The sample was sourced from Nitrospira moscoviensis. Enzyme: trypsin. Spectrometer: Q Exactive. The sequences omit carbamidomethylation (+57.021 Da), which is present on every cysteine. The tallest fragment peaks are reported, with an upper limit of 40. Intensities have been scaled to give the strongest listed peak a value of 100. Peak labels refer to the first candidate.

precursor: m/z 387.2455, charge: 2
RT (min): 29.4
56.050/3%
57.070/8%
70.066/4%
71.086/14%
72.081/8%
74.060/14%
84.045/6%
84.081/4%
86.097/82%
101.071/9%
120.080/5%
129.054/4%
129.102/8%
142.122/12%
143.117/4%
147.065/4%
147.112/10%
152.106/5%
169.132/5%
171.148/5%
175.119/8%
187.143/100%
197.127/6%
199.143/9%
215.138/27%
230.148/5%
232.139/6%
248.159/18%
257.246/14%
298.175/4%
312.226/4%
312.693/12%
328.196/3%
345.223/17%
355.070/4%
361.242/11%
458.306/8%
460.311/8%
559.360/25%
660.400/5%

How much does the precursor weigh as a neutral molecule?
Neutral mass = 2 × (m/z − 1.00728) = 772.476 Da.

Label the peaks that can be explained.
- y1, 175.119
- y2, 232.139
- y3, 345.223
- y4, 458.306
- y6, 660.400
- b2, 215.138
- y3-NH3, 328.196
- b2-H2O, 197.127
- b3-H2O, 298.175
- a2, 187.143
- Imm-T, 74.060
- Imm-L/I, 86.097

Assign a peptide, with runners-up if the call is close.
1. LTTIIGR - secure